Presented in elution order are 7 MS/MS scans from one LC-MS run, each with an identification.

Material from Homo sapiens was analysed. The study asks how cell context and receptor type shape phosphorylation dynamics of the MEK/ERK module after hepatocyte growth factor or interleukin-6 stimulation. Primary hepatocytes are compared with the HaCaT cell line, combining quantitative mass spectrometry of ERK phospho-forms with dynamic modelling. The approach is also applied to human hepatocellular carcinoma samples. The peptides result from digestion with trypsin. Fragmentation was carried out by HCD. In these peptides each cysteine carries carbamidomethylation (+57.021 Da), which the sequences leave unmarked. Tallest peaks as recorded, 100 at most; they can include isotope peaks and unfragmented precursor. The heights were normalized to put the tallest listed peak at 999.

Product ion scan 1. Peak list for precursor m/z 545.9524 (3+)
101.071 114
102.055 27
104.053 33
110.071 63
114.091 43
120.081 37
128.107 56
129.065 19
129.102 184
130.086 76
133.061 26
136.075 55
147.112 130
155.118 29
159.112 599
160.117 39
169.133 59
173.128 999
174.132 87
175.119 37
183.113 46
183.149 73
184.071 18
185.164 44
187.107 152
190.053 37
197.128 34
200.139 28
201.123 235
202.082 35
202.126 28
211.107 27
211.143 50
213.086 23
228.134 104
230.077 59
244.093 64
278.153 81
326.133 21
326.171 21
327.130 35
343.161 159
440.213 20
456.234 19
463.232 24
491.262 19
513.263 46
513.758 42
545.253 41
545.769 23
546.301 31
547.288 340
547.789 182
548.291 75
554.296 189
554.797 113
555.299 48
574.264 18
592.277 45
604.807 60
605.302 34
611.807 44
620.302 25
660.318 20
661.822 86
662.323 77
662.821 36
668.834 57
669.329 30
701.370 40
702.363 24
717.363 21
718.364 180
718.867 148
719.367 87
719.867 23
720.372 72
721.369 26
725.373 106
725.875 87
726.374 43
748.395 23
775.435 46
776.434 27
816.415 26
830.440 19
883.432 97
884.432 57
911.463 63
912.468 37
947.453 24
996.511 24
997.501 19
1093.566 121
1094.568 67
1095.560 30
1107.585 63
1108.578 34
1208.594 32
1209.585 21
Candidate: TVINDPLYKENAMK (confident)
Modified residues: none; Chemical formula: C72H118N18O23S; Theoretical neutral mass: 1634.8338 Da; Intensity explained: 51%; Species: Homo sapiens
Fragment assignments: 147.112 y(1) | 278.153 y(2) | 463.232 y(4) | 592.277 y(5) | 883.432 y(7) | 996.511 y(8) | 1093.566 y(9) | 1208.594 y(10) | 604.807 y(10)++ | 661.822 y(11)++ | 718.364 y(12)++ | 201.123 b(2) | 129.102 y(1)-H2O | 130.086 y(1)-NH3 | 574.264 y(5)-H2O | 702.363 y(6)-H2O | 183.113 b(2)-H2O | 173.128 a(2) | 183.149 PL-CO internal | 200.139 IN-CO internal | 202.082 ND-CO internal | 211.143 PL internal | 213.086 DP internal | 228.134 IN internal | 230.077 ND internal | 244.093 EN internal | 326.171 DPL internal | 327.130 NDP internal | 343.161 IND internal | 440.213 INDP internal | 102.055 immonium E | 104.053 immonium M | 136.075 immonium Y | 174.132 a(2) isotope | 202.126 b(2) isotope | 662.323 y(11)++ isotope | 662.821 y(11)++ 2nd isotope | 718.867 y(12)++ isotope | 719.367 y(12)++ 2nd isotope | 719.867 y(12)++ 3rd isotope | 884.432 y(7) isotope | 1094.568 y(9) isotope

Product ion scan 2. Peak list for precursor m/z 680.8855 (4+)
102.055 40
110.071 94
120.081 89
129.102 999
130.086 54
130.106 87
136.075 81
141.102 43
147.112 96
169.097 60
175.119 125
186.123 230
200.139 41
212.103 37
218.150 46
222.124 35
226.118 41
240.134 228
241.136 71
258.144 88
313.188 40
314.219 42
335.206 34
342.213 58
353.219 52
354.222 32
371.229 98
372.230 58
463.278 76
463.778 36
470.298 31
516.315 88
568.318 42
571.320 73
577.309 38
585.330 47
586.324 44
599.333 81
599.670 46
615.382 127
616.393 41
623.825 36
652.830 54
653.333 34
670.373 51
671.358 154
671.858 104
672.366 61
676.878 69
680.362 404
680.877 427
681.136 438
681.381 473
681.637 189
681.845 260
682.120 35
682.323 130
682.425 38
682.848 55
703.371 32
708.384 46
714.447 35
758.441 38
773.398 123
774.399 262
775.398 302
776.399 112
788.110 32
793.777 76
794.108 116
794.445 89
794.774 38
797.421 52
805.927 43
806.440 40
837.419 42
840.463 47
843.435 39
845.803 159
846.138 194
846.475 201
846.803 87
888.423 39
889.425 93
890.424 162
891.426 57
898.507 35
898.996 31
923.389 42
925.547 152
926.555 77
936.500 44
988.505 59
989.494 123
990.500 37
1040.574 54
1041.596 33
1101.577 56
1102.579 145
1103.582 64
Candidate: GKGVFNSGLKGGVHLTKDPNVVGQLAK (confident)
Modified residues: none; Chemical formula: C121H202N36O35; Theoretical neutral mass: 2719.5133 Da; Intensity explained: 37%; Species: Homo sapiens
Fragment assignments: 147.112 y(1) | 218.150 y(2) | 516.315 y(5) | 615.382 y(6) | 714.447 y(7) | 925.547 y(9) | 463.278 y(9)++ | 1040.574 y(10) | 793.777 y(23)+++ | 845.803 y(25)+++ | 186.123 b(2) | 342.213 b(4) | 898.507 b(18)++ | 599.333 b(18)+++ | 129.102 y(1)-H2O | 130.086 y(1)-NH3 | 200.139 y(2)-H2O | 169.097 b(2)-NH3 | 226.118 b(3)-NH3 | 843.435 b(9)-NH3 | 314.219 a(4) | 313.188 NVV internal | 110.071 immonium H | 120.081 immonium F | 130.106 y(1)-H2O isotope | 463.778 y(9)++ isotope | 599.670 b(18)+++ isotope | 794.108 y(23)+++ isotope | 794.445 y(23)+++ 2nd isotope | 794.774 y(23)+++ 3rd isotope | 846.138 y(25)+++ isotope | 846.475 y(25)+++ 2nd isotope | 846.803 y(25)+++ 3rd isotope | 926.555 y(9) isotope
Likely also present: EKLVDPQEMLR (2+), giving 175.119 y(1) | 258.144 b(2) | 371.229 b(3) | 470.298 b(4) | 773.398 y(6) | 888.423 y(7)

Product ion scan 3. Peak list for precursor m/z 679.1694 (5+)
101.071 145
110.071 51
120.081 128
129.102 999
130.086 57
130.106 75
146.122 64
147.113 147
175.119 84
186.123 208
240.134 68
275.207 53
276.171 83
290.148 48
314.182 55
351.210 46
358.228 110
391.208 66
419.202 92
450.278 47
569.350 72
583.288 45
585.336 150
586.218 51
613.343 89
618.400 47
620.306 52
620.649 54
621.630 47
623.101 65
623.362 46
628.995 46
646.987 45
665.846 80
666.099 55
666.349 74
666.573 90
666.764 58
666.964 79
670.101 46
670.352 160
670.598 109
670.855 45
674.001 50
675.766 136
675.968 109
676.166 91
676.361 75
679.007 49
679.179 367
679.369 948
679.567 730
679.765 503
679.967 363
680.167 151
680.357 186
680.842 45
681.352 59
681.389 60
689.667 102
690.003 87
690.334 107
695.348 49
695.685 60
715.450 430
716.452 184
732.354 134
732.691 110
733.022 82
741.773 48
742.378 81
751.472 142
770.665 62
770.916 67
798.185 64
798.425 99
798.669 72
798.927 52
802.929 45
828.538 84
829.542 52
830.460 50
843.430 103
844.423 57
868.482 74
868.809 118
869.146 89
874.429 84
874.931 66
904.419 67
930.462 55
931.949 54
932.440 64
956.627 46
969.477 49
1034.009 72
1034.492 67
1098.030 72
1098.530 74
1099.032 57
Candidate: GKQTM(ox)QVDEHARPQTTLEQLQKLPPVFKK (confident)
Modified residues: oxidation on M5; Chemical formula: C149H247N43O45S; Theoretical neutral mass: 3390.8082 Da; Intensity explained: 39%; Species: Homo sapiens
Fragment assignments: 147.113 y(1) | 275.207 y(2) | 618.400 y(5) | 715.450 y(6) | 358.228 y(6)++ | 828.538 y(7) | 956.627 y(8) | 868.482 y(22)+++ | 186.123 b(2) | 314.182 b(3) | 904.419 b(8) | 969.477 b(17)++ | 689.667 b(18)+++ | 1098.030 b(19)++ | 732.354 b(19)+++ | 129.102 y(1)-H2O | 130.086 y(1)-NH3 | 675.766 precursor-NH3^5 | 101.071 immonium Q | 110.071 immonium H | 120.081 immonium F | 130.106 y(1)-H2O isotope | 675.968 precursor-NH3^5 isotope | 676.166 precursor-NH3^5 2nd isotope | 676.361 precursor-NH3^5 3rd isotope | 690.003 b(18)+++ isotope | 690.334 b(18)+++ 2nd isotope | 716.452 y(6) isotope | 732.691 b(19)+++ isotope | 733.022 b(19)+++ 2nd isotope | 829.542 y(7) isotope | 868.809 y(22)+++ isotope | 869.146 y(22)+++ 2nd isotope | 1098.530 b(19)++ isotope | 1099.032 b(19)++ 2nd isotope

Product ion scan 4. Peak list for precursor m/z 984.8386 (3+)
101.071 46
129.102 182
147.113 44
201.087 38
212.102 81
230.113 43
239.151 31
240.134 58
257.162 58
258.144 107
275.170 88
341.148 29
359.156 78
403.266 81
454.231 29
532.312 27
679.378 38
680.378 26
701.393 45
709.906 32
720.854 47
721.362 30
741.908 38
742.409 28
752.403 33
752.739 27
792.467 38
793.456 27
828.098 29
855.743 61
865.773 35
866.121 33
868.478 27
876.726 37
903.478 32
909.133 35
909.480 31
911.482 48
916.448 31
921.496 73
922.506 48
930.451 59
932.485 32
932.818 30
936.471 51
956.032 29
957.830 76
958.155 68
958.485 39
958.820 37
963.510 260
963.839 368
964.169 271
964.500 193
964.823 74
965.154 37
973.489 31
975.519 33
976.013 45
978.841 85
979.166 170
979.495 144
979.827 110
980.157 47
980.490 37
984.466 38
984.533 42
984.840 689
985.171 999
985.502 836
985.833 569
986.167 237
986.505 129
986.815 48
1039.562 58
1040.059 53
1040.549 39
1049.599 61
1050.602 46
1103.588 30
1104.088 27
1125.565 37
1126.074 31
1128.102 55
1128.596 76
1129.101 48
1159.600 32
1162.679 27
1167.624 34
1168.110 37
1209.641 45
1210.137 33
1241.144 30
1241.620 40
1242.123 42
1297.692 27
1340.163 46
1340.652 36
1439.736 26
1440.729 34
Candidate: GTAELM(ox)QQKEATTEQQLKELFEKQK (confident)
Modified residues: oxidation on M6; Chemical formula: C126H210N34O45S; Theoretical neutral mass: 2951.4910 Da; Intensity explained: 73%; Species: Homo sapiens
Fragment assignments: 147.113 y(1) | 275.170 y(2) | 403.266 y(3) | 532.312 y(4) | 679.378 y(5) | 792.467 y(6) | 921.496 y(7) | 1049.599 y(8) | 1162.679 y(9) | 709.906 y(11)++ | 975.519 y(16)++ | 1039.562 y(17)++ | 1103.588 y(18)++ | 1167.624 y(19)++ | 1241.144 y(20)++ | 1297.692 y(21)++ | 230.113 b(3) | 359.156 b(4) | 129.102 y(1)-H2O | 257.162 y(2)-H2O | 258.144 y(2)-NH3 | 903.478 y(7)-H2O | 701.393 y(11)-NH3++ | 1439.736 y(24)-NH3++ | 212.102 b(3)-H2O | 341.148 b(4)-H2O | 454.231 b(5)-H2O | 963.510 precursor-CH4SO+++ | 978.841 precursor-H2O+++ | 979.166 precursor-NH3+++ | 984.840 precursor+++ | 101.071 immonium Q | 680.378 y(5) isotope | 922.506 y(7) isotope | 963.839 precursor-CH4SO+++ isotope | 964.169 precursor-CH4SO+++ 2nd isotope | 964.500 precursor-CH4SO+++ 3rd isotope | 976.013 y(16)++ isotope | 979.495 precursor-NH3+++ isotope | 979.827 precursor-NH3+++ 2nd isotope | 980.157 precursor-NH3+++ 3rd isotope | 985.171 precursor+++ isotope | 985.502 precursor+++ 2nd isotope | 985.833 precursor+++ 3rd isotope | 1040.059 y(17)++ isotope | 1050.602 y(8) isotope | 1104.088 y(18)++ isotope

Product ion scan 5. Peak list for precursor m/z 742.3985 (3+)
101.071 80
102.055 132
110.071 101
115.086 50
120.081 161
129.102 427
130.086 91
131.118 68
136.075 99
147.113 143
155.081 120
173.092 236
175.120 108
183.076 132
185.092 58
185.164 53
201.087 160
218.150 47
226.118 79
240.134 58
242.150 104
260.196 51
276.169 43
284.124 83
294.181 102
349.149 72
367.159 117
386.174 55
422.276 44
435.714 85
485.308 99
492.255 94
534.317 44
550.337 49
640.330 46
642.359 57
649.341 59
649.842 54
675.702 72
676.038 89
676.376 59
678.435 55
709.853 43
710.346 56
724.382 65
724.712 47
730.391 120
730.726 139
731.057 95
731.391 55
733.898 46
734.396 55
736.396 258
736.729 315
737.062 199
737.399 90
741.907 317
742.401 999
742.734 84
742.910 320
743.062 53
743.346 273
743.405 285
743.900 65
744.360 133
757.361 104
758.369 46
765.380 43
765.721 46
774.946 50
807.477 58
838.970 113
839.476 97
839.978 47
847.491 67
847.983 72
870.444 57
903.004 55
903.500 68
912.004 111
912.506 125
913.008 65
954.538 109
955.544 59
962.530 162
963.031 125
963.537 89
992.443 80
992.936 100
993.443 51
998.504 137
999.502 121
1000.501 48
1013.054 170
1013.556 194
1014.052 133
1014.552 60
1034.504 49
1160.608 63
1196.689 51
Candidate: EATTEQQLKELFEKQKFK (confident)
Modified residues: none; Chemical formula: C100H161N25O32; Theoretical neutral mass: 2224.1739 Da; Intensity explained: 57%; Species: Homo sapiens
Fragment assignments: 147.113 y(1) | 294.181 y(2) | 422.276 y(3) | 550.337 y(4) | 678.435 y(5) | 807.477 y(6) | 954.538 y(7) | 534.317 y(8)++ | 1196.689 y(9) | 847.491 y(13)++ | 912.004 y(14)++ | 962.530 y(15)++ | 1013.054 y(16)++ | 675.702 y(16)+++ | 201.087 b(2) | 709.853 b(12)++ | 129.102 y(1)-H2O | 130.086 y(1)-NH3 | 276.169 y(2)-H2O | 774.946 y(12)-NH3++ | 838.970 y(13)-NH3++ | 903.004 y(14)-H2O++ | 903.500 y(14)-NH3++ | 183.076 b(2)-H2O | 284.124 b(3)-H2O | 102.055 a(1) | 173.092 a(2) | 736.396 precursor-H2O+++ | 742.401 precursor+++ | 242.150 QL internal | 101.071 immonium Q | 120.081 immonium F | 676.038 y(16)+++ isotope | 676.376 y(16)+++ 2nd isotope | 736.729 precursor-H2O+++ isotope | 737.062 precursor-H2O+++ 2nd isotope | 737.399 precursor-H2O+++ 3rd isotope | 742.734 precursor+++ isotope | 743.062 precursor+++ 2nd isotope | 839.476 y(13)-NH3++ isotope | 839.978 y(13)-NH3++ 2nd isotope | 912.506 y(14)++ isotope | 913.008 y(14)++ 2nd isotope | 955.544 y(7) isotope | 963.031 y(15)++ isotope | 963.537 y(15)++ 2nd isotope | 1013.556 y(16)++ isotope | 1014.052 y(16)++ 2nd isotope | 1014.552 y(16)++ 3rd isotope

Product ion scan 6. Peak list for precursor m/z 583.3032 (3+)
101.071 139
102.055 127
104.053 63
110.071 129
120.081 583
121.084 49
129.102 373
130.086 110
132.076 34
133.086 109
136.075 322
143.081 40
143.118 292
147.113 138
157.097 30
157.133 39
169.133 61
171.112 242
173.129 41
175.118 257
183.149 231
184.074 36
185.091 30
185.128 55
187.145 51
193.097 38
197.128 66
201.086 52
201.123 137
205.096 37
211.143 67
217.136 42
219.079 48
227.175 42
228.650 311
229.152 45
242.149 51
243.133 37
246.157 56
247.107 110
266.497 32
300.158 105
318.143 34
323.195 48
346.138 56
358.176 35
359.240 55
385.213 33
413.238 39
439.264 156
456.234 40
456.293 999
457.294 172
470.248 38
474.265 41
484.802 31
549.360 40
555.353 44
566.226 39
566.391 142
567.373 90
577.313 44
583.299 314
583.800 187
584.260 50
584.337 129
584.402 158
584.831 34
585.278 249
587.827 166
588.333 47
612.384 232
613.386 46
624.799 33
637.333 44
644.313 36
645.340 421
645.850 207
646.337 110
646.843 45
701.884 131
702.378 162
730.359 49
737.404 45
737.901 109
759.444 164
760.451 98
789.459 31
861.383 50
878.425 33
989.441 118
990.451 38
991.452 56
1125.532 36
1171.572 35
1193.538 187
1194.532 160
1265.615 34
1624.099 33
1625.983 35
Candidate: (pyro)-QYALDRMQFGVPLAR (confident)
Modified residues: cyclisation to pyroglutamate on the N-terminus; Chemical formula: C79H122N22O21S; Theoretical neutral mass: 1746.8876 Da; Intensity explained: 60%; Species: Homo sapiens
Fragment assignments: 175.118 y(1) | 246.157 y(2) | 359.240 y(3) | 456.293 y(4) | 228.650 y(4)++ | 555.353 y(5) | 612.384 y(6) | 759.444 y(7) | 587.827 y(10)++ | 645.340 y(11)++ | 701.884 y(12)++ | 737.404 y(13)++ | 346.138 b(3) | 730.359 b(6) | 861.383 b(7) | 989.441 b(8) | 1193.538 b(10) | 439.264 y(4)-NH3 | 247.107 a(2) | 318.143 a(3) | 583.299 precursor+++ | 129.102 GV-CO internal | 157.097 GV internal | 157.133 AL-CO internal | 169.133 VP-CO internal | 183.149 PL-CO internal | 185.128 AL internal | 197.128 VP internal | 205.096 FG internal | 211.143 PL internal | 101.071 immonium Q | 104.053 immonium M | 120.081 immonium F | 136.075 immonium Y | 121.084 immonium F isotope | 229.152 y(4)++ isotope | 457.294 y(4) isotope | 588.333 y(10)++ isotope | 613.386 y(6) isotope | 760.451 y(7) isotope | 990.451 b(8) isotope | 1194.532 b(10) isotope

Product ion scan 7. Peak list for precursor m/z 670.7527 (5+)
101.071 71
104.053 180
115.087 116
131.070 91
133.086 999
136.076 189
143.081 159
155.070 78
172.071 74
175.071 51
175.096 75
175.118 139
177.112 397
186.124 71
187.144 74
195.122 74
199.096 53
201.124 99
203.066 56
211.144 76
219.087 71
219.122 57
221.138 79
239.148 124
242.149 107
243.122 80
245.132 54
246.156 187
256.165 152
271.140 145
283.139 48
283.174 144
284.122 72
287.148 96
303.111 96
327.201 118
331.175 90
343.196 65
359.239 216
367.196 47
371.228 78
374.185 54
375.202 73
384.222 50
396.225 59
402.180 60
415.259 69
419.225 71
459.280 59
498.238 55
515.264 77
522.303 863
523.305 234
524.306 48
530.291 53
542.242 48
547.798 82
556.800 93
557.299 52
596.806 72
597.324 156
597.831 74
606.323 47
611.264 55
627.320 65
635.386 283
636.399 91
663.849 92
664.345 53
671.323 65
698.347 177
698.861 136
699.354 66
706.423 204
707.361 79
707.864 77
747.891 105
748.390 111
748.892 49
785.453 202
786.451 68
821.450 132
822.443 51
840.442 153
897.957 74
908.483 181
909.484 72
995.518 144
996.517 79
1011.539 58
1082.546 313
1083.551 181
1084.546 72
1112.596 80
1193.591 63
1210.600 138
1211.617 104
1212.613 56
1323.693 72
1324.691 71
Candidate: AALSAGKVSPETVDSVIMGNVLQSSSDAIYLAR (confident)
Modified residues: none; Chemical formula: C144H241N39O50S; Theoretical neutral mass: 3348.7235 Da; Intensity explained: 61%; Species: Homo sapiens
Fragment assignments: 175.118 y(1) | 246.156 y(2) | 359.239 y(3) | 522.303 y(4) | 635.386 y(5) | 706.423 y(6) | 821.450 y(7) | 908.483 y(8) | 995.518 y(9) | 1082.546 y(10) | 1210.600 y(11) | 1323.693 y(12) | 143.081 b(2) | 256.165 b(3) | 343.196 b(4) | 785.453 b(9) | 1011.539 b(11) | 1112.596 b(12) | 556.800 b(12)++ | 663.849 b(14)++ | 707.361 b(15)++ | 596.806 y(11)-H2O++ | 396.225 b(5)-H2O | 384.222 b(9)-H2O++ | 547.798 b(12)-H2O++ | 597.324 b(13)-H2O++ | 747.891 b(16)-H2O++ | 748.390 b(16)-NH3++ | 115.087 a(2) | 172.071 GN internal | 175.071 SS internal | 186.124 GK internal | 201.124 LS internal | 203.066 DS internal | 242.149 LQ internal | 245.132 IM internal | 271.140 GNV internal | 303.111 MGN internal | 327.201 NVL internal | 402.180 MGNV internal | 542.242 PETVD internal | 101.071 immonium Q | 104.053 immonium M | 136.076 immonium Y | 523.305 y(4) isotope | 524.306 y(4) 2nd isotope | 557.299 b(12)++ isotope | 597.831 b(13)-H2O++ isotope | 664.345 b(14)++ isotope | 707.864 b(15)++ isotope | 748.892 b(16)-NH3++ isotope | 786.451 b(9) isotope | 909.484 y(8) isotope | 996.517 y(9) isotope | 1083.551 y(10) isotope | 1084.546 y(10) 2nd isotope | 1324.691 y(12) isotope